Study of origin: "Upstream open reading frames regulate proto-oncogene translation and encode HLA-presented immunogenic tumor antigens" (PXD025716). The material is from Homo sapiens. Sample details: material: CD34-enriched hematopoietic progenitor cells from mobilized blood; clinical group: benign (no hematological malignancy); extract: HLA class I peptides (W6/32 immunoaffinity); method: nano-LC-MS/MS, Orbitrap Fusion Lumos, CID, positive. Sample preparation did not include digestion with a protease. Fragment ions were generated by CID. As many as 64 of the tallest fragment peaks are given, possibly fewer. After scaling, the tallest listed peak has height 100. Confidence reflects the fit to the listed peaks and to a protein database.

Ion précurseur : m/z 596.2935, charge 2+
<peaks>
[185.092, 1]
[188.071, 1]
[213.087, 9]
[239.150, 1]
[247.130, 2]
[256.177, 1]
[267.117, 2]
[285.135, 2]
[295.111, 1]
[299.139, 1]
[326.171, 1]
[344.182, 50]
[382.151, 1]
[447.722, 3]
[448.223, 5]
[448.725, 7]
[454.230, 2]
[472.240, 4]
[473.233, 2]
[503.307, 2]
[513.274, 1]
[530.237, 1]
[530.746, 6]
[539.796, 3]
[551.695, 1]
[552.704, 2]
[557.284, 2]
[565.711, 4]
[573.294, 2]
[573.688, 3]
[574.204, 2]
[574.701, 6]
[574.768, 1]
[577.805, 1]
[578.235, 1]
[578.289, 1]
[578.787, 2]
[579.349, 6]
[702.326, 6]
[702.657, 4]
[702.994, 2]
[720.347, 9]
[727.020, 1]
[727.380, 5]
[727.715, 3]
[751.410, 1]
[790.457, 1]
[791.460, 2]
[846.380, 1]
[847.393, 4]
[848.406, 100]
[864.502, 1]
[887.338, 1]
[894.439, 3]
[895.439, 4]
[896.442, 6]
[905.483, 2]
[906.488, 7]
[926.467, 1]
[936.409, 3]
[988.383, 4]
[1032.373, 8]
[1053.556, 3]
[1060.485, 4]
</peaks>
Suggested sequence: VRWDYQPDI [0.99]
Mods: none | Formula: C55H78N14O16 | Mass error: +0.4 ppm | Cleavages seen: 6 of 8 | Order taken from the database: V1-R2, W3-D4
Assigned peaks:
y2: 247.13
y3: 344.18
y4: 472.24
y7: 936.41
b2: 256.18
b4: 557.28
b5: 720.35
b6: 848.41
b7++: 473.23
b8: 1060.49
b8++: 530.75
y3-H2O: 326.17
y4-H2O: 454.23
b2-NH3: 239.15
internal PD-CO: 185.09
internal PD: 213.09